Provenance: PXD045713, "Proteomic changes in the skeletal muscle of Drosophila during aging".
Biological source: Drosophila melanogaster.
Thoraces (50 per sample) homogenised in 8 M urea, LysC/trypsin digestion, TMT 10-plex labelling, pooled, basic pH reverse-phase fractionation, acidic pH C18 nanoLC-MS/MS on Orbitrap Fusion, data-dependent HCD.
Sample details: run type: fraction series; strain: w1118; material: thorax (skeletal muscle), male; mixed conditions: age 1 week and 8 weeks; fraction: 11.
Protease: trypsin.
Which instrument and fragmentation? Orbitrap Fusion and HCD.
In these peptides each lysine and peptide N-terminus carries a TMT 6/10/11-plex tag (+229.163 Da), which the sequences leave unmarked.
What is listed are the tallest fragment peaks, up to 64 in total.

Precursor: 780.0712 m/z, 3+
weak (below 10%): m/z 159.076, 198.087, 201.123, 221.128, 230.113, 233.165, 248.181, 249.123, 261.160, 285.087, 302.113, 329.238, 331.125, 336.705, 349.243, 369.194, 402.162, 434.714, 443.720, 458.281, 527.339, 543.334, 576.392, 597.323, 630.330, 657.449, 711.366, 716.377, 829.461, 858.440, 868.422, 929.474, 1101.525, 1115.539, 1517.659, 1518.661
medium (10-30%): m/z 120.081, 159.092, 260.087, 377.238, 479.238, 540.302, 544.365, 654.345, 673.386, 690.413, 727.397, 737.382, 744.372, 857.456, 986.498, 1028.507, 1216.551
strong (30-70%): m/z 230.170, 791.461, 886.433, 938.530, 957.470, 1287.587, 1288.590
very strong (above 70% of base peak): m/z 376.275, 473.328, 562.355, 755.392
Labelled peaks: 120.08 -> imm. F, 159.08 -> internal-GT, 159.09 -> imm. W, 221.13 -> internal-FT-CO, 230.11 -> internal-TQ, 230.17 -> whole tag, 233.17 -> internal-IF-CO, 249.12 -> internal-FT, 260.09 -> internal-SGD, 261.16 -> internal-IF, 331.13 -> internal-ASGD, 349.24 -> a1, 376.28 -> y1, 377.24 -> b1, 540.30 -> b2, 562.36 -> y2, 597.32 -> b3, 654.35 -> b4, 673.39 -> y3-NH3, 690.41 -> y3, 727.40 -> a5, 737.38 -> b5-H2O, 755.39 -> b5, 791.46 -> y4, 858.44 -> a6, 868.42 -> b6-H2O, 886.43 -> b6, 929.47 -> a7, 938.53 -> y5, 957.47 -> b7, 1028.51 -> b8, 1115.54 -> b9, 1287.59 -> b11, 1288.59 -> b11+i
Likeliest peptide: FYGGTMAASGDIFTQWK (confident)
PTMs: only the fixed ones
Chemical formula: C103[13C]8H162N22[15N]2O29S
Calculated monoisotopic mass: 2337.1869 Da
Precursor mass error: +2.1 ppm
Share of listed intensity explained: 72%
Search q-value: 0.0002
Protein match: Regucalcin (Smp-30, D9HS27)
Residues: 121-137
Protein's organism: Drosophila melanogaster
Precursor neutral mass: 2337.192 Da